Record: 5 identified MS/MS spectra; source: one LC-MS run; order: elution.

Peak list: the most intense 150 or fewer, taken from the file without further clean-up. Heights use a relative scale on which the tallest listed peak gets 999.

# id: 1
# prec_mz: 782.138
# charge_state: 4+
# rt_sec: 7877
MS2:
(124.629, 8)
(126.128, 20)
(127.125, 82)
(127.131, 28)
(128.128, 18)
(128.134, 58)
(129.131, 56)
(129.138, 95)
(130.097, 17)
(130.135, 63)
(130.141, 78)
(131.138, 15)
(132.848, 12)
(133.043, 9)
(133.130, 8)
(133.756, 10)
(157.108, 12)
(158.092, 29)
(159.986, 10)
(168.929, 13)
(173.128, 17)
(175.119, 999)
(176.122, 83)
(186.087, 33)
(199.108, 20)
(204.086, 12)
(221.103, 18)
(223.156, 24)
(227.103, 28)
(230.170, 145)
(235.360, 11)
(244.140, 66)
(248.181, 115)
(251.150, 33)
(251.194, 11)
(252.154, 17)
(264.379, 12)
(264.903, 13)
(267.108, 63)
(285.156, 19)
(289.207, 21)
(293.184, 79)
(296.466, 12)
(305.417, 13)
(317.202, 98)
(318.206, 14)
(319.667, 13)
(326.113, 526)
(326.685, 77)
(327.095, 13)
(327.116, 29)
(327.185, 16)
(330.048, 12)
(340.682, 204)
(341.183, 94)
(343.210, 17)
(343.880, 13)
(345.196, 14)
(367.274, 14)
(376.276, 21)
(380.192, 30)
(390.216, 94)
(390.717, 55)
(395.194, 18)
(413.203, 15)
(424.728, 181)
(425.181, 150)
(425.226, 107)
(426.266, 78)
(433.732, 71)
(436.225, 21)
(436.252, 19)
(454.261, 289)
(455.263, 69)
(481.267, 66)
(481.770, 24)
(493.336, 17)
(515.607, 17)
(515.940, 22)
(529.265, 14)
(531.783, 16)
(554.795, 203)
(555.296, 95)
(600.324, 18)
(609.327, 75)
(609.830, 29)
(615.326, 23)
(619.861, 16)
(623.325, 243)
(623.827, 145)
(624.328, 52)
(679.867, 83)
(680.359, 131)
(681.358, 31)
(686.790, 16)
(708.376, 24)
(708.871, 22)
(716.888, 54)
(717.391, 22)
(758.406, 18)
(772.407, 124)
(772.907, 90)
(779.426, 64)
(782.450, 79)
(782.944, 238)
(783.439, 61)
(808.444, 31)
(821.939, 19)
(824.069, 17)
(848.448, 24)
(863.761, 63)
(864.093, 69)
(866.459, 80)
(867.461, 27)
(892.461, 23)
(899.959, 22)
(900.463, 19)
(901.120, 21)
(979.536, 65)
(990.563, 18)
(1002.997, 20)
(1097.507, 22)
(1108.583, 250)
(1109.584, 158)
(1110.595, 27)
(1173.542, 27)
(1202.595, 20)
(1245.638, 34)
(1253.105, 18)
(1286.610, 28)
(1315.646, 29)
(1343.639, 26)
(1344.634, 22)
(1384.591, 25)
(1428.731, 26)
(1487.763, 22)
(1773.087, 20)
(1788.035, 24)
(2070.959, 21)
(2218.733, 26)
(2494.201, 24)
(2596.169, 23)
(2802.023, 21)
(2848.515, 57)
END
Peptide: (tmt)-SHPEVSIEHLGQVVQC(cam)SREEGLVC(triox)R - strong, 90%
Calculated mass: 3124.5233 Da | Bond coverage: 16 of 24 | Source protein: Mucin-5AC (MUC5AC, P98088) | Order not shown by the fragments: P3-E4, Q15-L22
Fragment assignments: tag reporter 126.128, tag reporter 127.125, tag reporter 127.131, tag reporter 128.128, tag reporter 128.134, tag reporter 129.131, tag reporter 129.138, tag reporter 130.135, tag reporter 130.141, tag reporter 131.138, imm. C(cam) 133.043, y1-H2O+ 157.108, y1-NH3+ 158.092, y1+ 175.119, y1+ iso1 176.122, GQ internal 186.087, PE-CO internal 199.108, HL-CO internal 223.156, PE internal 227.103, cleaved tag 230.170, SR internal 244.140, HL internal 251.150, EH internal 267.108, GQV internal 285.156, a1+ 289.207, b1+ 317.202, b1+ iso1 318.206, y2+ 326.113, y2+ iso1 327.116, b4++ 340.682, b4++ iso1 341.183, IEH internal 380.192, b5++ 390.216, b5++ iso1 390.717, PEVS internal 413.203, b6-H2O++ 424.728, y3+ 425.181, b6-H2O++ iso1 425.226, a2+ 426.266, b6++ 433.732, b2-H2O+ 436.252, b2+ 454.261, QVVQ internal 455.263, b7-H2O++ 481.267, b7-H2O++ iso1 481.770, b8++ 554.795, b8++ iso1 555.296, b9++ 623.325, b9++ iso1 623.827, b9++ iso2 624.328, b10++ 679.867, b4+ 680.359, b4+ iso1 681.358, b11++ 708.376, b11++ iso1 708.871, b12++ 772.407, b12++ iso1 772.907, b5+ 779.426, b13++ 821.939, b6-H2O+ 848.448, b6+ 866.459, b6+ iso1 867.461, b22+++ 901.120, b7+ 979.536, b8+ 1108.583, b8+ iso1 1109.584, b8+ iso2 1110.595, b9+ 1245.638, y11+ 1384.591

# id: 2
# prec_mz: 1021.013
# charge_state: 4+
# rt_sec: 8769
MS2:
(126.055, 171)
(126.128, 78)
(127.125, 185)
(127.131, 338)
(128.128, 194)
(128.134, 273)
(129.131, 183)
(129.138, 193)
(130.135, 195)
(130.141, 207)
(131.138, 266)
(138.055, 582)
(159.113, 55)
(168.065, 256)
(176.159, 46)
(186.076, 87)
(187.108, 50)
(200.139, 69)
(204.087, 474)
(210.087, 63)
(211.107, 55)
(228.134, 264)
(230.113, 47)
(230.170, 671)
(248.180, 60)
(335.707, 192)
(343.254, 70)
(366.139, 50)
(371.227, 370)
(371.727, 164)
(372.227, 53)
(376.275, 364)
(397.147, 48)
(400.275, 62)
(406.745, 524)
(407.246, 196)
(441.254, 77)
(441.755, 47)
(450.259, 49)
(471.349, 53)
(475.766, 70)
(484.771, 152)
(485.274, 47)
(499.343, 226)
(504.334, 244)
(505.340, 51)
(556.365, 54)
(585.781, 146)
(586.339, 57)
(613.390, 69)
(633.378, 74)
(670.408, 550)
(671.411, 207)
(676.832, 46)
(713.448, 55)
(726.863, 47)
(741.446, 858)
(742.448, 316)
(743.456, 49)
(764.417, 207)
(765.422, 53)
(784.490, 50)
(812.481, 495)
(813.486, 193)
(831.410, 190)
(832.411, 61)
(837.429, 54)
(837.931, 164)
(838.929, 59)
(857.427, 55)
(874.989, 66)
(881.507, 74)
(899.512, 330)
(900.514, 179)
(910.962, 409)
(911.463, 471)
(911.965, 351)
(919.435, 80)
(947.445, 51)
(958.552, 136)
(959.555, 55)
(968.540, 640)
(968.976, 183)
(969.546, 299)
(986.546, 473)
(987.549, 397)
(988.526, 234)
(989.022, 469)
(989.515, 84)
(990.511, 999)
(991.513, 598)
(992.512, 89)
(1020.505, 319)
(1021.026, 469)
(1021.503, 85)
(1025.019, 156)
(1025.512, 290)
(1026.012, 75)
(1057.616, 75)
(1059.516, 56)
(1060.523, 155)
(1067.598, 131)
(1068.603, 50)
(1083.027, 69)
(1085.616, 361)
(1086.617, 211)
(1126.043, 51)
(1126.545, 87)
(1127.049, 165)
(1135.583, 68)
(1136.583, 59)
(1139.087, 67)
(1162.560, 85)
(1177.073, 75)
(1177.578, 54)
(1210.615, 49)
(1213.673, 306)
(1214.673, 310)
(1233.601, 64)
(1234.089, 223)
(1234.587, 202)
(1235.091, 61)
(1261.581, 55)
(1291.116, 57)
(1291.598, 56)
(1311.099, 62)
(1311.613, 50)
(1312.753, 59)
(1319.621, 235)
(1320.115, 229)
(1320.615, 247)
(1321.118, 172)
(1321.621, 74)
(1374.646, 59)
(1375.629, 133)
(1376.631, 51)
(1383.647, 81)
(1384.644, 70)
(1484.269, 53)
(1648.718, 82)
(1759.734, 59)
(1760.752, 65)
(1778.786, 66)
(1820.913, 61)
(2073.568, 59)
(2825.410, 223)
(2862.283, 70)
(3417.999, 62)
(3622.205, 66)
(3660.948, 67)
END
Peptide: (tmt)-IGVGGGAASSVQVQGDNTSDLDFGAVQRGDPEMEQK(tmt) via the M+3 peak - very strong, 98%
Calculated mass: 4077.0115 Da | Bond coverage: 26 of 35 | Source protein: Phosphoribosylformylglycinamidine synthase (PFAS, O15067) | Order not shown by the fragments: N17-T18, S19-D20, L21-D22, G24-R28, G29-D30, P31-E32
Fragment assignments: tag reporter 126.128, tag reporter 127.125, tag reporter 127.131, tag reporter 128.128, tag reporter 128.134, tag reporter 129.131, tag reporter 129.138, tag reporter 130.135, tag reporter 130.141, tag reporter 131.138, SV-CO internal 159.113, SV internal 187.108, VQ-CO internal 200.139, VQ internal 228.134, AAS internal 230.113, cleaved tag 230.170, b1+ 343.254, y1+ 376.275, b2+ 400.275, VQRG internal 441.254, a3+ 471.349, b3+ 499.343, y2+ 504.334, y2+ iso1 505.340, b4+ 556.365, b5+ 613.390, y3+ 633.378, b6+ 670.408, b6+ iso1 671.411, a7+ 713.448, b7+ 741.446, b7+ iso1 742.448, b7+ iso2 743.456, y4+ 764.417, y4+ iso1 765.422, a8+ 784.490, b8+ 812.481, b8+ iso1 813.486, y13++ 837.429, y13++ iso1 837.931, b9-H2O+ 881.507, b9+ 899.512, b9+ iso1 900.514, y14++ 910.962, y14++ iso1 911.463, y14++ iso2 911.965, a10+ 958.552, a10+ iso1 959.555, b10-H2O+ 968.540, b10-H2O+ iso1 969.546, b10+ 986.546, b10+ iso1 987.549, y6+ 990.511, y6+ iso1 991.513, y6+ iso2 992.512, y16++ 1025.019, y16++ iso1 1025.512, y16++ iso2 1026.012, a11+ 1057.616, b11-H2O+ 1067.598, b11-H2O+ iso1 1068.603, b11+ 1085.616, b11+ iso1 1086.617, y18++ 1126.043, y18++ iso1 1126.545, y18++ iso2 1127.049, y8+ 1162.560, b12+ 1213.673, b12+ iso1 1214.673, y20++ 1233.601, y21++ 1291.116, y22-NH3++ 1311.099, b13+ 1312.753, y22++ 1319.621, y22++ iso1 1320.115, y22++ iso2 1320.615, y22++ iso3 1321.118, y23-H2O++ 1374.646, y23++ 1383.647, y14+ 1820.913

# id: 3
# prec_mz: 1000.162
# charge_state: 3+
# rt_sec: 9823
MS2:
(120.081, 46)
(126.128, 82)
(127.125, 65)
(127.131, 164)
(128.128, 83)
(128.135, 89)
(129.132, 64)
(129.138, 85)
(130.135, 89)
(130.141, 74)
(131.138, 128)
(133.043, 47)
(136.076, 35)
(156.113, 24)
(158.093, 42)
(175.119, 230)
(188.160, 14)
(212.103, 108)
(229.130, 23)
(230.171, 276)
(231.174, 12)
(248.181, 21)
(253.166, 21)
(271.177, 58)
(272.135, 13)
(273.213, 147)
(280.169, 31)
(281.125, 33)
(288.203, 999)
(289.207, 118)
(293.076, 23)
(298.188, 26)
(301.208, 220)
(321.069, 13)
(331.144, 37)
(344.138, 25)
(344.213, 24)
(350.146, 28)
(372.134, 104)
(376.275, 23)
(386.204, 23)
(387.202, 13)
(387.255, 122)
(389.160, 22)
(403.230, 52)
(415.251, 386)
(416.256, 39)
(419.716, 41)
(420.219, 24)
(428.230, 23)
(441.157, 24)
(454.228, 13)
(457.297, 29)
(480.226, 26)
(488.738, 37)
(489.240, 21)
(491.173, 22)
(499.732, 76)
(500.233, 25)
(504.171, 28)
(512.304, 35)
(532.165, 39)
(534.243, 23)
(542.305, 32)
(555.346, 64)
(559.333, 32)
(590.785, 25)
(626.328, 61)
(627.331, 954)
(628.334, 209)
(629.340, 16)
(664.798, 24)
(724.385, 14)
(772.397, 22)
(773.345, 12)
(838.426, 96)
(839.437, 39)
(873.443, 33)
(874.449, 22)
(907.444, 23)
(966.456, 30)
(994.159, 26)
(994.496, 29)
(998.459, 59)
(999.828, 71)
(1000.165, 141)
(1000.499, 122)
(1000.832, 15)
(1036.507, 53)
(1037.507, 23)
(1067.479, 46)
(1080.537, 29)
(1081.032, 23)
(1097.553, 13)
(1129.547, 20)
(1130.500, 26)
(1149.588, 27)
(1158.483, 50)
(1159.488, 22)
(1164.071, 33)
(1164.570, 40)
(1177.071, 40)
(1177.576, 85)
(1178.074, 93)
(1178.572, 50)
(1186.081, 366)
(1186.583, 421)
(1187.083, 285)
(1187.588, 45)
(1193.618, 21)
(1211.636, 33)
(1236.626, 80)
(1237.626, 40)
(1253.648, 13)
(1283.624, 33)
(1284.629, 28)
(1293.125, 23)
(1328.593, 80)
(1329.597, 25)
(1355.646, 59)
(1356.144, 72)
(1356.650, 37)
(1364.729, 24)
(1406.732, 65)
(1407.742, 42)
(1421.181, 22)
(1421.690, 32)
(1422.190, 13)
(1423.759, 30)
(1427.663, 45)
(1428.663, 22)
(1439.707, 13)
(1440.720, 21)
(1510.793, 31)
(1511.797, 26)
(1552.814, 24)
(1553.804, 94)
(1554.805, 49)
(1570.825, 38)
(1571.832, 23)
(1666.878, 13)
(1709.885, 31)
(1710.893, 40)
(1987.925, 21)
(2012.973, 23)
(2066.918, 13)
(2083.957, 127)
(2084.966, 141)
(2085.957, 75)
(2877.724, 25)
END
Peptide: (tmt)-ANPDPNC(cam)C(cam)LGVFGLSLYTTERDLR via the M+1 peak - very strong, 99%
Calculated mass: 2996.4687 Da | Bond coverage: 16 of 23 | Source protein: Transformer-2 protein homolog beta (TRA2B, P62995) | Order not shown by the fragments: L9-G10, G13-L14, S15-E20
Fragment assignments: imm. F 120.081, tag reporter 126.128, tag reporter 127.125, tag reporter 127.131, tag reporter 128.128, tag reporter 128.135, tag reporter 129.132, tag reporter 129.138, tag reporter 130.135, tag reporter 130.141, tag reporter 131.138, imm. C(cam) 133.043, imm. Y 136.076, y1-NH3+ 158.093, y1+ 175.119, NP internal 212.103, cleaved tag 230.171, cleaved tag iso1 231.174, y2-NH3+ 271.177, RD internal 272.135, a1+ 273.213, y4++ 280.169, y2+ 288.203, y2+ iso1 289.207, C(cam)C(cam)-CO internal 293.076, b1+ 301.208, C(cam)C(cam) internal 321.069, C(cam)LG internal 331.144, PNC(cam) internal 372.134, y3-NH3+ 386.204, TER internal 387.202, a2+ 387.255, y3+ 403.230, b2+ 415.251, b2+ iso1 416.256, C(cam)C(cam)LG internal 491.173, b3+ 512.304, PNC(cam)C(cam) internal 532.165, y4-NH3+ 542.305, y4+ 559.333, b4+ 627.331, b4+ iso1 628.334, b4+ iso2 629.340, b5+ 724.385, y6-NH3+ 772.397, b6+ 838.426, y7-NH3+ 873.443, y7-NH3+ iso1 874.449, parent-NH3+++ 994.159, parent-NH3+++ iso1 994.496, b7+ 998.459, parent+++ 999.828, parent+++ iso1 1000.165, parent+++ iso2 1000.499, parent+++ iso3 1000.832, y8-NH3+ 1036.507, y8-NH3+ iso1 1037.507, y18++ 1080.537, y18++ iso1 1081.032, a8+ 1130.500, y9-NH3+ 1149.588, b8+ 1158.483, b8+ iso1 1159.488, y20-H2O++ 1177.071, y20-NH3++ 1177.576, y20-NH3++ iso1 1178.074, y20-NH3++ iso2 1178.572, y20++ 1186.081, y20++ iso1 1186.583, y20++ iso2 1187.083, y20++ iso3 1187.588, y10-NH3+ 1236.626, y10-NH3+ iso1 1237.626, y10+ 1253.648, b10+ 1328.593, b10+ iso1 1329.597, b22++ 1355.646, b22++ iso1 1356.144, b22++ iso2 1356.650, y12-NH3+ 1406.732, y12-NH3+ iso1 1407.742, y12+ 1423.759, b11+ 1427.663, b11+ iso1 1428.663, y13-H2O+ 1552.814, y13-NH3+ 1553.804, y13-NH3+ iso1 1554.805, y13+ 1570.825, y13+ iso1 1571.832, y15-NH3+ 1709.885, y15-NH3+ iso1 1710.893

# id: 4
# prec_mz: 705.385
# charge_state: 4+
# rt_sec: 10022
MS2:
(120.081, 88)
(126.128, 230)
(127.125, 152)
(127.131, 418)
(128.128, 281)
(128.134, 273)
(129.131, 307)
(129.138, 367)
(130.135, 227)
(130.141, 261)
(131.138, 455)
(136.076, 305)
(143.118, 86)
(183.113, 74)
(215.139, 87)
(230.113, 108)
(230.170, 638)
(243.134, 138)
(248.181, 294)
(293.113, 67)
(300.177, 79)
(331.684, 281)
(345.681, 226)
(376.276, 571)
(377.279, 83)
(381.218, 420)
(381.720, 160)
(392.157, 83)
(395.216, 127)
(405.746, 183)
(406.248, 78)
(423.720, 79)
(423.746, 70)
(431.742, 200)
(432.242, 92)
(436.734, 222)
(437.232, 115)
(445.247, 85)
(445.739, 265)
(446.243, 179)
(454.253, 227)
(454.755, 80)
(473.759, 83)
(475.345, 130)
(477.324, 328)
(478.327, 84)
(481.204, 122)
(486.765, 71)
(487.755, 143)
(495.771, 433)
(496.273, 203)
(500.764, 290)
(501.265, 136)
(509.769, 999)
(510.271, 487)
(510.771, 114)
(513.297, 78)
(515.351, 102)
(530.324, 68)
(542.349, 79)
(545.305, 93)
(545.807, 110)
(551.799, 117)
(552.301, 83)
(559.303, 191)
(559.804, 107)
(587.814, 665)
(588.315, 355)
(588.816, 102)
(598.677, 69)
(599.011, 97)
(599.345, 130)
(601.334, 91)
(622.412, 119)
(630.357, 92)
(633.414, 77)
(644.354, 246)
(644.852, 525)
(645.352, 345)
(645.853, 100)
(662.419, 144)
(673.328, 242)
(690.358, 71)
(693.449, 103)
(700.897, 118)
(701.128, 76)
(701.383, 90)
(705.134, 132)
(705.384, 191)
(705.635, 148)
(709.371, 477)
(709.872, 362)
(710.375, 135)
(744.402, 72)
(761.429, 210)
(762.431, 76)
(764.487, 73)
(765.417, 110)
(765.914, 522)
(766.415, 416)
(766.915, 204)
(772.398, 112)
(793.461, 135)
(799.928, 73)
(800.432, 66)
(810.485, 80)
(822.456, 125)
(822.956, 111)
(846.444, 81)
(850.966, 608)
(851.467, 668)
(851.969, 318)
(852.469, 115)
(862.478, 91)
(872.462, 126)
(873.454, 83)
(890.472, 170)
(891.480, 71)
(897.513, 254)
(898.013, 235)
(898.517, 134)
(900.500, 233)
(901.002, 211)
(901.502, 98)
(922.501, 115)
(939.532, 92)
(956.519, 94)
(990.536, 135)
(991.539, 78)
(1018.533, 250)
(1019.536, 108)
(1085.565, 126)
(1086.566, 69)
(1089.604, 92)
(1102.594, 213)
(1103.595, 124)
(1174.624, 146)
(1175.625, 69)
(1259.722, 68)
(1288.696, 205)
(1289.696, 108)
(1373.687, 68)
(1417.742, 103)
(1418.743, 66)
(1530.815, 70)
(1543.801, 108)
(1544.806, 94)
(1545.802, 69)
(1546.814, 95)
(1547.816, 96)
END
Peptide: (tmt)-RGSC(cam)VTQVGLLESVYEMFRK(tmt) via the M+1 peak - very strong, 99%
Calculated mass: 2816.5083 Da | Bond coverage: 15 of 19 | Source protein: DNA-dependent protein kinase catalytic subunit (PRKDC, P78527) | Order not shown by the fragments: R1-S3, M17-R19
Fragment assignments: imm. F 120.081, tag reporter 126.128, tag reporter 127.125, tag reporter 127.131, tag reporter 128.128, tag reporter 128.134, tag reporter 129.131, tag reporter 129.138, tag reporter 130.135, tag reporter 130.141, tag reporter 131.138, imm. Y 136.076, LE-CO internal 215.139, TQ internal 230.113, cleaved tag 230.170, LE internal 243.134, YE internal 293.113, b4++ 345.681, y1+ 376.276, y1+ iso1 377.279, b5++ 395.216, y4++ 405.746, y4++ iso1 406.248, b6-H2O++ 436.734, b6-H2O++ iso1 437.232, b6++ 445.739, b6++ iso1 446.243, b7-H2O++ 500.764, b7-H2O++ iso1 501.265, b7++ 509.769, b7++ iso1 510.271, b7++ iso2 510.771, b3-NH3+ 513.297, y2-NH3+ 515.351, b3+ 530.324, y6++ 551.799, y6++ iso1 552.301, b8++ 559.303, b8++ iso1 559.804, b9++ 587.814, b9++ iso1 588.315, b9++ iso2 588.816, y7++ 601.334, b10++ 644.354, y8++ 644.852, y8++ iso1 645.352, y8++ iso2 645.853, y3-NH3+ 662.419, b4-NH3+ 673.328, b4+ 690.358, b11++ 700.897, parent++++ 705.134, parent++++ iso1 705.384, parent++++ iso2 705.635, y9++ 709.371, y9++ iso1 709.872, y9++ iso2 710.375, b12++ 765.417, y10++ 765.914, y10++ iso1 766.415, y10++ iso2 766.915, b5-NH3+ 772.398, y4-NH3+ 793.461, b13-H2O++ 799.928, b13-H2O++ iso1 800.432, y4+ 810.485, y11++ 822.456, y11++ iso1 822.956, y12++ 850.966, y12++ iso1 851.467, y12++ iso2 851.969, y12++ iso3 852.469, a6+ 862.478, b6-H2O+ 872.462, b6+ 890.472, b6+ iso1 891.480, y13++ 900.500, y13++ iso1 901.002, y13++ iso2 901.502, y5-NH3+ 922.501, y5+ 939.532, a7+ 990.536, a7+ iso1 991.539, b7+ 1018.533, b7+ iso1 1019.536, y6-NH3+ 1085.565, y6-NH3+ iso1 1086.566, y6+ 1102.594, y6+ iso1 1103.595, b9+ 1174.624, b9+ iso1 1175.625, y8+ 1288.696, y8+ iso1 1289.696, y9+ 1417.742, y9+ iso1 1418.743, y10+ 1530.815

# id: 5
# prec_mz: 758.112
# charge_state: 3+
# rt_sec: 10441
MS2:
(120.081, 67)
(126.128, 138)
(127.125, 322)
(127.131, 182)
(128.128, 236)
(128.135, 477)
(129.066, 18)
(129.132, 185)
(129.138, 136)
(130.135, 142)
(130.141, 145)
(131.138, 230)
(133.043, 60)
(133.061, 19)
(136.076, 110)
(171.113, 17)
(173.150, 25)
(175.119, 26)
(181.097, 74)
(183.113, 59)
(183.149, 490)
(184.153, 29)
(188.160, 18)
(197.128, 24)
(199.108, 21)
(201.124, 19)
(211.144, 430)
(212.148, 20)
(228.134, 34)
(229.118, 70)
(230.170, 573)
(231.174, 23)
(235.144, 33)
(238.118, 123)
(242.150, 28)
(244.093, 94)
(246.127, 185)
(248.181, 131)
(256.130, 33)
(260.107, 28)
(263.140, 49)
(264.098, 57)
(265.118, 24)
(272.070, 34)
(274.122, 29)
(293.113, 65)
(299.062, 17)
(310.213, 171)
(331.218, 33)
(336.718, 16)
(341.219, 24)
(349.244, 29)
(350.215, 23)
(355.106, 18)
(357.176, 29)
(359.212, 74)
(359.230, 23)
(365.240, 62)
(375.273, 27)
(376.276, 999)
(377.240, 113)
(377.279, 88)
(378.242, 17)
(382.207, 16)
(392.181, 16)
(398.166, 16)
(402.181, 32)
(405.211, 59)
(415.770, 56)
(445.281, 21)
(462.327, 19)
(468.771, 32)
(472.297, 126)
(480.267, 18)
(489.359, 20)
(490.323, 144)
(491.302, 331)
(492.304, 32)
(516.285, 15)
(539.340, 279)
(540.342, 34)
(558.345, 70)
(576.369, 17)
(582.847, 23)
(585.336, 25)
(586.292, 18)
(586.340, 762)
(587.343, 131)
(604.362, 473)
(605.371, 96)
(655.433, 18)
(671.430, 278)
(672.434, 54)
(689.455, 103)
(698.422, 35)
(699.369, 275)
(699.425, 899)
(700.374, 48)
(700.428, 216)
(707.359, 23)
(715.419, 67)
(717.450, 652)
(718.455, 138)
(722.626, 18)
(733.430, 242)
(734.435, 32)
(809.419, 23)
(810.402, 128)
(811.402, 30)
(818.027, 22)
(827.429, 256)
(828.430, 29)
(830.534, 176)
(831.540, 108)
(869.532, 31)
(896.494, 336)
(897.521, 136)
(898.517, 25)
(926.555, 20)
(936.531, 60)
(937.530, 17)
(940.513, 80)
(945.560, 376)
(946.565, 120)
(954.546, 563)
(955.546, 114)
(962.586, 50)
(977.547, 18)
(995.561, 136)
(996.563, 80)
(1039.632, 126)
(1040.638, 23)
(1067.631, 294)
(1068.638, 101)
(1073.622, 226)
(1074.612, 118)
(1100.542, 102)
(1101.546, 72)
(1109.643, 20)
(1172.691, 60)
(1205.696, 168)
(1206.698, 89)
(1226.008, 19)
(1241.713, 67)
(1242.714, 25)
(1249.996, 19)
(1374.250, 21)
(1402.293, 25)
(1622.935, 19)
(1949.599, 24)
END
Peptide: (tmt)-ELNLPTGIPIVYELDK(tmt) - very strong, 99%
Calculated mass: 2271.3132 Da | Bond coverage: 12 of 15 | Order not shown by the fragments: P5-T6, P9-I10, E13-L14
Fragment assignments: tag reporter 126.128, tag reporter 127.125, tag reporter 127.131, tag reporter 128.128, tag reporter 128.135, tag reporter 129.132, tag reporter 129.138, tag reporter 130.135, tag reporter 130.141, tag reporter 131.138, imm. Y 136.076, GI internal 171.113, PT-H2O internal 181.097, LP-CO internal 183.149, LP-CO internal iso1 184.153, PT internal 199.108, LD-CO internal 201.124, LP internal 211.144, LP internal iso1 212.148, LN internal 228.134, LD internal 229.118, cleaved tag 230.170, cleaved tag iso1 231.174, VY-CO internal 235.144, PTG-H2O internal 238.118, PTG internal 256.130, VY internal 263.140, YE-CO internal 265.118, YE internal 293.113, PIV internal 310.213, a1+ 331.218, LNL internal 341.219, b1+ 359.212, y1+ 376.276, y1+ iso1 377.279, VYE internal 392.181, b2+ 472.297, y2+ 491.302, y2+ iso1 492.304, a3+ 558.345, b3+ 586.340, b3+ iso1 587.343, a4+ 671.430, a4+ iso1 672.434, b4+ 699.425, b4+ iso1 700.428, y4-H2O+ 715.419, y4+ 733.430, y4+ iso1 734.435, a6+ 869.532, y5+ 896.494, b6+ 897.521, b6+ iso1 898.517, a7+ 926.555, b7-H2O+ 936.531, b7-H2O+ iso1 937.530, b7+ 954.546, b7+ iso1 955.546, y6-H2O+ 977.547, y6+ 995.561, y6+ iso1 996.563, a8+ 1039.632, a8+ iso1 1040.638, b8+ 1067.631, b8+ iso1 1068.638, y8+ 1205.696, y8+ iso1 1206.698

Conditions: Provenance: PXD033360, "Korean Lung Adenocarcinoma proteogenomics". Sampled organism(s): Homo sapiens. Conditions of this sample: material: lung tissue; clinical group: never-smoker lung adenocarcinoma without EGFR or ALK alteration; extract: tryptic peptides, high-pH reversed-phase fraction, global proteome; fraction: 3. Proteins were subjected to digestion with trypsin. Setup: Q Exactive, HCD.